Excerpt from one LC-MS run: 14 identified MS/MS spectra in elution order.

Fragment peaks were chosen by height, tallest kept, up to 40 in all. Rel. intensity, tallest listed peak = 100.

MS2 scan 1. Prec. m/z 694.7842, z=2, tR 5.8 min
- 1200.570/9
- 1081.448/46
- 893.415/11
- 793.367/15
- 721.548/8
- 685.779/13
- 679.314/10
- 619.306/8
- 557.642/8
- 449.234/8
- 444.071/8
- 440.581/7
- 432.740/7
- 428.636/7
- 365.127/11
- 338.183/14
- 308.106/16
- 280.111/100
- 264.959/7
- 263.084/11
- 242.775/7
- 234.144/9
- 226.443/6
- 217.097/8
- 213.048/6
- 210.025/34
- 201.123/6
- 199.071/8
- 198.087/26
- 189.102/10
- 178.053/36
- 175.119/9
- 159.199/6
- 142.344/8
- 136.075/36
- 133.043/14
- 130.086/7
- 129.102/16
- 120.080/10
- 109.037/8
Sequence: C(cam)FGSEETEQSSK
Est. probability: 90%
Assignments: imm. F = 120.08 | y1-H2O = 129.10 | y1-NH3 = 130.09 | a1 = 133.04 | y2 = 234.14 | a2 = 280.11 | b2 = 308.11 | b3 = 365.13 | y4 = 449.23 | p-H2O^2 = 685.78

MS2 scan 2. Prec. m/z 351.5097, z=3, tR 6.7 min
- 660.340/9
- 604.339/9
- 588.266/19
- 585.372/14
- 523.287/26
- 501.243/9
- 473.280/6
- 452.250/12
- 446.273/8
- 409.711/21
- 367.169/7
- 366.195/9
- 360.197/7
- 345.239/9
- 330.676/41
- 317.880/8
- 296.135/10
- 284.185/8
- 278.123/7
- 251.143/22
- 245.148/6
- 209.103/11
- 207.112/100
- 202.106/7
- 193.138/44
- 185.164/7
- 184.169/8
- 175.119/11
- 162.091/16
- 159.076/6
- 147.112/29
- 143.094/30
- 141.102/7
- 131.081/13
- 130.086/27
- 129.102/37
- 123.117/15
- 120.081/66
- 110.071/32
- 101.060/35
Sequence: SFSAHATGFK
Est. probability: 99%
Assignments: imm. H = 110.07 | imm. F = 120.08 | y1-H2O = 129.10 | y1-NH3 = 130.09 | SA-CO internal = 131.08 | y1 = 147.11 | SA internal = 159.08 | a2 = 207.11 | AH internal = 209.10 | SAH-H2O internal = 278.12 | SAH internal = 296.14 | y6^2 = 330.68 | y7^2 = 366.20 | SAHA internal = 367.17 | y8^2 = 409.71 | y4 = 452.25 | y5 = 523.29 | y6 = 660.34

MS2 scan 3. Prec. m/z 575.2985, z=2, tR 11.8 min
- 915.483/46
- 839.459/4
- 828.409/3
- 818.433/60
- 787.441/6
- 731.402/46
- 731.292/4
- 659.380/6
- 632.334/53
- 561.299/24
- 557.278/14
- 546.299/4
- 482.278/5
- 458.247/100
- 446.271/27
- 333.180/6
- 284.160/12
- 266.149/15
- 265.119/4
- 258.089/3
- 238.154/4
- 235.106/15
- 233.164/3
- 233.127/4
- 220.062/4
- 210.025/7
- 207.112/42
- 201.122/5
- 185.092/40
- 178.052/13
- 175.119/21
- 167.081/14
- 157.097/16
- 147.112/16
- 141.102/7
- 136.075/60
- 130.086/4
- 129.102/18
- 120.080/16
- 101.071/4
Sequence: YAPSVADLASR
Est. probability: 99%
Assignments: imm. Y = 136.08 | PS-CO internal = 157.10 | PS-H2O internal = 167.08 | y1 = 175.12 | PS internal = 185.09 | a2 = 207.11 | b2 = 235.11 | PSV-H2O internal = 266.15 | PSV internal = 284.16 | y4 = 446.27 | y9^2 = 458.25 | y5 = 561.30 | y6 = 632.33 | y7 = 731.40 | y8 = 818.43 | y9 = 915.48

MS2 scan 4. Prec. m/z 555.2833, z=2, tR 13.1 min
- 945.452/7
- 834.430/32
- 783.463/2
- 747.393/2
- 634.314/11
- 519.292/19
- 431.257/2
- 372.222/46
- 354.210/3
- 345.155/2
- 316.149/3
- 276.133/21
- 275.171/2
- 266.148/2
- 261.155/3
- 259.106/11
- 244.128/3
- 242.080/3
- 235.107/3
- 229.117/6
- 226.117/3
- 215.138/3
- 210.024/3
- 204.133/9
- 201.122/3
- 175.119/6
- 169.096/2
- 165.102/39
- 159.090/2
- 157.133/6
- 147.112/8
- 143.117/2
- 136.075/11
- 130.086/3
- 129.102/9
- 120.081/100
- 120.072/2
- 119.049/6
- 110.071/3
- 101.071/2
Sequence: FQSIDFPAGK
Est. probability: 99%
Assignments: imm. Q = 101.07 | imm. F = 120.08 | y1-H2O = 129.10 | y1-NH3 = 130.09 | y1 = 147.11 | PA internal = 169.10 | SI internal = 201.12 | y2 = 204.13 | PAG internal = 226.12 | ID internal = 229.12 | b2-NH3 = 259.11 | y3 = 275.17 | b2 = 276.13 | SID internal = 316.15 | b3-H2O = 345.16 | y4-H2O = 354.21 | y4 = 372.22 | y5 = 519.29 | y6 = 634.31 | y7 = 747.39 | y8 = 834.43 | b9-H2O = 945.45

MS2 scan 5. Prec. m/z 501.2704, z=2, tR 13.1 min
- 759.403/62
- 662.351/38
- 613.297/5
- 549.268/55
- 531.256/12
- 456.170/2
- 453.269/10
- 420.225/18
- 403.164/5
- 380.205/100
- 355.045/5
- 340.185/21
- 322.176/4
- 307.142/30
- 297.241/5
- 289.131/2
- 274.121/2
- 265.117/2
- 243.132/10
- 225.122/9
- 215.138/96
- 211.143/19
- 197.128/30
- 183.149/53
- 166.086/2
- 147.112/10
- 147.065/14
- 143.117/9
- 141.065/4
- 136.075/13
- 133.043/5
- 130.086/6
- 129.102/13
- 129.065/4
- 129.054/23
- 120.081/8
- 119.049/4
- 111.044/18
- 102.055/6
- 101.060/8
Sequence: ELPIELC(cam)K
Est. probability: 99%
Assignments: a1 = 102.06 | y1-H2O = 129.10 | y1-NH3 = 130.09 | imm. C(cam) = 133.04 | y1 = 147.11 | LP-CO internal = 183.15 | LP internal = 211.14 | a2 = 215.14 | b2-H2O = 225.12 | b2 = 243.13 | LC(cam) internal = 274.12 | y2-H2O = 289.13 | y2 = 307.14 | b3-H2O = 322.18 | b3 = 340.19 | y6^2 = 380.21 | ELC(cam) internal = 403.16 | y3 = 420.23 | b4 = 453.27 | y4-H2O = 531.26 | y4 = 549.27 | PIELC(cam) internal = 613.30 | y5 = 662.35 | y6 = 759.40

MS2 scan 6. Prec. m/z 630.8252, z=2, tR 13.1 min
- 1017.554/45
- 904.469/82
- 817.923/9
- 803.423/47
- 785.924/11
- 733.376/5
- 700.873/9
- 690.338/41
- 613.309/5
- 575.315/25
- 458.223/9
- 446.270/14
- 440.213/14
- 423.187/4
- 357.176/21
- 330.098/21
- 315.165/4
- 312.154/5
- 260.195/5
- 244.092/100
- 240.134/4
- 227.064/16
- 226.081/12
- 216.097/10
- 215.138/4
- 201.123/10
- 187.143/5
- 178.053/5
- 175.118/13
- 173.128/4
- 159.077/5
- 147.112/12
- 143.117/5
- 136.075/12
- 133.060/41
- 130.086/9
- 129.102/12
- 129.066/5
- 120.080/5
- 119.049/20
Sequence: DQLTIDESIAR
Est. probability: 99%
Assignments: SI-CO internal = 173.13 | y1 = 175.12 | LT-CO internal = 187.14 | SI internal = 201.12 | LT internal = 215.14 | a2 = 216.10 | b2-H2O = 226.08 | b2-NH3 = 227.06 | b2 = 244.09 | b3 = 357.18 | b4-H2O = 440.21 | y4 = 446.27 | b4 = 458.22 | y5 = 575.32 | y6 = 690.34 | y7 = 803.42 | y8 = 904.47 | y9 = 1017.55

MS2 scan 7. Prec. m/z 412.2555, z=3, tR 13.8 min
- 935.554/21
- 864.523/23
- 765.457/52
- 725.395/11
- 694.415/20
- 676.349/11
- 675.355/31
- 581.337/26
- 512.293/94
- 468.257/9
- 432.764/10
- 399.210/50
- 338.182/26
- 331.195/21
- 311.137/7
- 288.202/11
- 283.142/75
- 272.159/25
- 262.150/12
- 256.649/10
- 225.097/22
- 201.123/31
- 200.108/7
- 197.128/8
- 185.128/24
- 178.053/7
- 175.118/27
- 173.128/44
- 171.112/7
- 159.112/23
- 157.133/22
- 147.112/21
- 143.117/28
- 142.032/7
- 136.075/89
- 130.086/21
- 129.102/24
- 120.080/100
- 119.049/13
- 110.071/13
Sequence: VSLAVALLHSPK
Est. probability: 99%
Assignments: imm. H = 110.07 | y1-H2O = 129.10 | y1-NH3 = 130.09 | y1 = 147.11 | a2 = 159.11 | SLA internal = 272.16 | y3 = 331.20 | LHS internal = 338.18 | y8^2 = 432.76 | y4 = 468.26 | y5 = 581.34 | y6 = 694.42 | y7 = 765.46 | y8 = 864.52 | y9 = 935.55

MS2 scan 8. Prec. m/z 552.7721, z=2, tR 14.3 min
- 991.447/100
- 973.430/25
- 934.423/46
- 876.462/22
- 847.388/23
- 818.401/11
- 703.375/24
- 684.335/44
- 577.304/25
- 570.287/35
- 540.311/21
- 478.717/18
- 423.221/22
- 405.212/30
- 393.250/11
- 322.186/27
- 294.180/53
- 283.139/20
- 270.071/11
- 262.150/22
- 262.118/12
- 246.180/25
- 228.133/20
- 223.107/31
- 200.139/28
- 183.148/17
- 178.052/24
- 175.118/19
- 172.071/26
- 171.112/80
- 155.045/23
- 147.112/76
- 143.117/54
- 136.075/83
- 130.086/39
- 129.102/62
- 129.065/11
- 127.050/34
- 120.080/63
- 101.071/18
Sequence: LGSYNFEFK
Est. probability: 99%
Assignments: imm. F = 120.08 | y1-H2O = 129.10 | y1-NH3 = 130.09 | imm. Y = 136.08 | a2 = 143.12 | y1 = 147.11 | b2 = 171.11 | NF internal = 262.12 | y2 = 294.18 | y3-H2O = 405.21 | y3 = 423.22 | y4 = 570.29 | y5 = 684.34 | y6 = 847.39 | y7 = 934.42 | y8-H2O = 973.43 | y8 = 991.45

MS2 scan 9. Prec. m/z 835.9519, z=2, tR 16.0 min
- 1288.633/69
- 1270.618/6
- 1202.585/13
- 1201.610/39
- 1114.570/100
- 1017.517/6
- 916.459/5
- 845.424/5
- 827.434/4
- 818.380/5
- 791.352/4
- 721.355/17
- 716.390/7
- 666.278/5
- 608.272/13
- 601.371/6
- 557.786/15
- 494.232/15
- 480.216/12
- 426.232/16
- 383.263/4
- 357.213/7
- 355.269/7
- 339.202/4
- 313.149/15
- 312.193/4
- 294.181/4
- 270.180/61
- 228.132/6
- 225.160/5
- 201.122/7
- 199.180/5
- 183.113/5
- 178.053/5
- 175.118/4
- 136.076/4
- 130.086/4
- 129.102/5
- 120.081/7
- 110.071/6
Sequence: VGIISSPTAEDIALER
Est. probability: 99%
Assignments: a2 = 129.10 | y1 = 175.12 | IS-H2O internal = 183.11 | IS internal = 201.12 | b3 = 270.18 | a4 = 355.27 | b4 = 383.26 | y10^2 = 557.79 | y6 = 716.39 | p-NH3^2 = 827.43 | y9 = 1017.52 | y10 = 1114.57 | y11 = 1201.61 | y12-H2O = 1270.62 | y12 = 1288.63

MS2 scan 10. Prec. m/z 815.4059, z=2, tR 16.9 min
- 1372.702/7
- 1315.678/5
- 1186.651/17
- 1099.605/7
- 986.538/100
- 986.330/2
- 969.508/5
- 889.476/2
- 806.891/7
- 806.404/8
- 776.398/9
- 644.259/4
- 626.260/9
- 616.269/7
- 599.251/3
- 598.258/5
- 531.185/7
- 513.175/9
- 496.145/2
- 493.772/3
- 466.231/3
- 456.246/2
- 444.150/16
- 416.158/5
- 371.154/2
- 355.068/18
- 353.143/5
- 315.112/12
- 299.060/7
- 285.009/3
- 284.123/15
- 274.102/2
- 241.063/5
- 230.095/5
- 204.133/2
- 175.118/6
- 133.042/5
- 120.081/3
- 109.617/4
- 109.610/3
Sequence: C(cam)PGESIPLSWNTIR
Est. probability: 99%
Assignments: a1 = 133.04 | y1 = 175.12 | a2 = 230.10 | GES internal = 274.10 | PGE internal = 284.12 | b3 = 315.11 | PGES internal = 371.15 | a4 = 416.16 | b4 = 444.15 | y8^2 = 493.77 | b5-H2O = 513.18 | b5 = 531.19 | a6 = 616.27 | b6-H2O = 626.26 | b6 = 644.26 | y6 = 776.40 | p-H2O^2 = 806.40 | p-NH3^2 = 806.89 | y7 = 889.48 | y8-NH3 = 969.51 | y8 = 986.54 | y9 = 1099.61 | y10 = 1186.65 | y11 = 1315.68 | y12 = 1372.70

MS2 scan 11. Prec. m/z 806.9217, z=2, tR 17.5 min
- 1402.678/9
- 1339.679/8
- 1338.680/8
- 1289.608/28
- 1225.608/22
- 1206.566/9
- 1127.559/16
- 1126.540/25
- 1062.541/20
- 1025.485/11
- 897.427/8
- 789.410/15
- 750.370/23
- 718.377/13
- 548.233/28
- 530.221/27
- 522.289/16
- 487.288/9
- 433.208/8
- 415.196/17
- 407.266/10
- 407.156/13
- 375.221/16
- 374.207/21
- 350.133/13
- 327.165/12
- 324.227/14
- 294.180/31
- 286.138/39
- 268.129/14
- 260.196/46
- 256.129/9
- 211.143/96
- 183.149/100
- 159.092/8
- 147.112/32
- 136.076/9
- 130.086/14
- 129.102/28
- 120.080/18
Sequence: IPIYTQEM(ox)VDIFK
Est. probability: 99%
Assignments: imm. F = 120.08 | y1-H2O = 129.10 | y1-NH3 = 130.09 | imm. Y = 136.08 | y1 = 147.11 | a2 = 183.15 | b2 = 211.14 | y2 = 294.18 | b3 = 324.23 | PIY internal = 374.21 | y3 = 407.27 | b4 = 487.29 | y4 = 522.29 | y12-CH4SO^2 = 718.38 | y12^2 = 750.37 | y7 = 897.43 | y8 = 1025.49 | y9-CH4SO = 1062.54 | y9 = 1126.54 | b10 = 1206.57 | y10-CH4SO = 1225.61 | y10 = 1289.61 | y11-CH4SO = 1338.68 | y11-CH4SO M+1 = 1339.68 | y11 = 1402.68

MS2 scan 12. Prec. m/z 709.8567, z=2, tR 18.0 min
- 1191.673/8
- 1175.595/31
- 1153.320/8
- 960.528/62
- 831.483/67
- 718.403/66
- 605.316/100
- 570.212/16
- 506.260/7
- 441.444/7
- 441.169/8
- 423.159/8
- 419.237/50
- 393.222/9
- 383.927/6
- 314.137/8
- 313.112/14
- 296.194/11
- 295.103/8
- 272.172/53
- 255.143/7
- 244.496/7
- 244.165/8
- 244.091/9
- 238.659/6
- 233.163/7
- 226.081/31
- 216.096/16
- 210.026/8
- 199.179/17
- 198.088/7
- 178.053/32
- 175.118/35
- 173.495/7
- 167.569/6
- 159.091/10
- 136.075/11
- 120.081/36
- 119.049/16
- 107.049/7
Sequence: ENSQELIWFPR
Est. probability: 99%
Assignments: imm. F = 120.08 | imm. W = 159.09 | y1 = 175.12 | a2 = 216.10 | b2-H2O = 226.08 | b2 = 244.09 | y2-NH3 = 255.14 | y2 = 272.17 | b3-H2O = 313.11 | y3 = 419.24 | b4-H2O = 441.17 | b5-H2O = 570.21 | y4 = 605.32 | y5 = 718.40 | y6 = 831.48 | y7 = 960.53 | y9 = 1175.60

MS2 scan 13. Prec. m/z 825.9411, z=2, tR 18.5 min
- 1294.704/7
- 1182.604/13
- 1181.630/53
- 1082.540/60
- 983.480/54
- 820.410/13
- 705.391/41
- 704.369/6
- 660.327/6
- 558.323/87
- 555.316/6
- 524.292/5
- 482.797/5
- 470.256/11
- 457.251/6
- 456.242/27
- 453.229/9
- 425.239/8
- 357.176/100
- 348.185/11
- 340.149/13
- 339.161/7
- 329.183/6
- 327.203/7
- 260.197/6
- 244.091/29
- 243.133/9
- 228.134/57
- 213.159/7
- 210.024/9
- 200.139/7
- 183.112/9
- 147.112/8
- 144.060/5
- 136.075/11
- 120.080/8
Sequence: LNEIVVYDFPLNSK
Est. probability: 99%
Assignments: imm. F = 120.08 | imm. Y = 136.08 | y1 = 147.11 | a2 = 200.14 | IV internal = 213.16 | b2 = 228.13 | EI internal = 243.13 | NE internal = 244.09 | a3 = 329.18 | b3-H2O = 339.16 | b3-NH3 = 340.15 | y3 = 348.19 | b3 = 357.18 | b4-NH3 = 453.23 | NEIV internal = 456.24 | b4 = 470.26 | y5 = 558.32 | y6 = 705.39 | y7 = 820.41 | y8 = 983.48 | y9 = 1082.54 | y10 = 1181.63 | y11 = 1294.70

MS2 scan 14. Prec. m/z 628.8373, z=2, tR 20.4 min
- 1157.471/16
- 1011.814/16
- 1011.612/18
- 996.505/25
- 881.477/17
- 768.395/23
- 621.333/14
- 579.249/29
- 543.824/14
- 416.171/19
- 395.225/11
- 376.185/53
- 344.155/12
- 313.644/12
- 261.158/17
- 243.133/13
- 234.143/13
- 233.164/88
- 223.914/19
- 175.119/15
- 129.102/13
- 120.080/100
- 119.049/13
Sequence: IFDIFFNNVK
Est. probability: 90%
Assignments: imm. F = 120.08 | y1-H2O = 129.10 | a2 = 233.16 | b2 = 261.16 | b3 = 376.19 | y5 = 621.33 | y6 = 768.40 | y7 = 881.48 | y8 = 996.51

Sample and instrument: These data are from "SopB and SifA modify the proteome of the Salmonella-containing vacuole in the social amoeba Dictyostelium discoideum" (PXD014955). Organisms in this study: Dictyostelium discoideum and Salmonella enterica subsp. enterica serovar Typhimurium str. 14028S. Vacuole-enriched fractions run on NuPAGE 4-12% gel, each lane cut into 10 slices, reduced, alkylated, in-gel trypsin digestion, C18 desalting; nano-LC (EASY-nLC 1000, 15 cm C18, 30 min gradient) on Q Exactive Plus, DDA top-10 HCD. The sample: fraction: gel slice 1. The digest was prepared with trypsin. Fragment ions were generated by HCD.